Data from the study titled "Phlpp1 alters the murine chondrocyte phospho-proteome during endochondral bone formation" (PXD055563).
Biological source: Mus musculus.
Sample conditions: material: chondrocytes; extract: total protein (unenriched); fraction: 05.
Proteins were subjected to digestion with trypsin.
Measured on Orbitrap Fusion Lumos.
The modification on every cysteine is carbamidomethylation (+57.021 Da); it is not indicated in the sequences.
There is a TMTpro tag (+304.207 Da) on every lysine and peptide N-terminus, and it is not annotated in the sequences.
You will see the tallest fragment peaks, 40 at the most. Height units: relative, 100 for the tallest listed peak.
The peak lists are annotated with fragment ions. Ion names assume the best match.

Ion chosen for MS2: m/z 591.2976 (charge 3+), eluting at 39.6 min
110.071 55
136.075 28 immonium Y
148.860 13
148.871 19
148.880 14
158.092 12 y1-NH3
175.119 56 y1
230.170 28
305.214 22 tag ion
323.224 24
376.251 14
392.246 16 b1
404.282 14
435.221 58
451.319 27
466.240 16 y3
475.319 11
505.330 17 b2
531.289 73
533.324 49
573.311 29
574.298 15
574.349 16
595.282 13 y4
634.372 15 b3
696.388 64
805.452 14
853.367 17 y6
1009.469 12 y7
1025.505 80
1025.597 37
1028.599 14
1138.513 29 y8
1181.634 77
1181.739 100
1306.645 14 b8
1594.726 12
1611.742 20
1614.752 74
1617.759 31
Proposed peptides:
1. SIEEREEEYQR, probability 99%
Theoretical neutral mass: 1770.8709 Da
Bond coverage: 8 of 10
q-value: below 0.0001
Neutral mass: 1770.871 Da
Order not shown by the fragments: Y9-Q10